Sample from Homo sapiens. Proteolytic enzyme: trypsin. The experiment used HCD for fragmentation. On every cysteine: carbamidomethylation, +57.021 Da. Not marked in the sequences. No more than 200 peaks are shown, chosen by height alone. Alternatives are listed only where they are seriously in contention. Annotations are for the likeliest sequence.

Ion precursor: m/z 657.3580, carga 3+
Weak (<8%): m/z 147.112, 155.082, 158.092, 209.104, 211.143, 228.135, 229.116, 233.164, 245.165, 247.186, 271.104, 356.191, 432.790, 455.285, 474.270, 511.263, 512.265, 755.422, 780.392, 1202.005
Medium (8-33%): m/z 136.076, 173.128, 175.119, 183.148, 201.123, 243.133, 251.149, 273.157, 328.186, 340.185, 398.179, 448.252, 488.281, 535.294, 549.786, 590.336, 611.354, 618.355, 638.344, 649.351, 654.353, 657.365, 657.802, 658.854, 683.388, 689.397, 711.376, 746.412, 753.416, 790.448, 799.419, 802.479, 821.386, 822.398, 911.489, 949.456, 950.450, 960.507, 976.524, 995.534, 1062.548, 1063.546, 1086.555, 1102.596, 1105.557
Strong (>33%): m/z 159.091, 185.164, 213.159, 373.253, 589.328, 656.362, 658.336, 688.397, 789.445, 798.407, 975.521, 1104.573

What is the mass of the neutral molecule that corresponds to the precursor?
1969.052 Da, from (m/z − 1.00728) × 3.

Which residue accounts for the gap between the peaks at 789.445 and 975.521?
The gap is 186.076, which matches tryptophan (W), residue mass 186.079.

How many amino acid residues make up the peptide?
The peptide has 17 residues.

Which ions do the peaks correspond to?
y1 +R 175.119
y3 +VV 373.253
y4 +D 488.281
y5 +T 589.328
y6 +V 688.397
y7 +T 789.445
y8 +W 975.521
y9 +E 1104.573
b2 +LV 213.159
b4 +LE 455.285
b7 +SNP 753.416
b9 +LE 995.534
y1-NH3 158.092
y9-H2O 1086.555
y11-NH3++ 649.351
b6-H2O 638.344
a2 185.164
internal-TV-CO 173.128
internal-PL-CO 183.148
internal-TV 201.123
internal-PL 211.143
internal-LE 243.133
internal-PLE 340.185
imm W 159.091
y5 isotope 590.336
y6 isotope 689.397
y7 isotope 790.448
y8 isotope 976.524

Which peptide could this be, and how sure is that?
LVLESNPLEWTVTDVVR (near certain)

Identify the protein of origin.
Scm-like with four MBT domains protein 2 (SFMBT2, Q5VUG0), residues 815 to 831.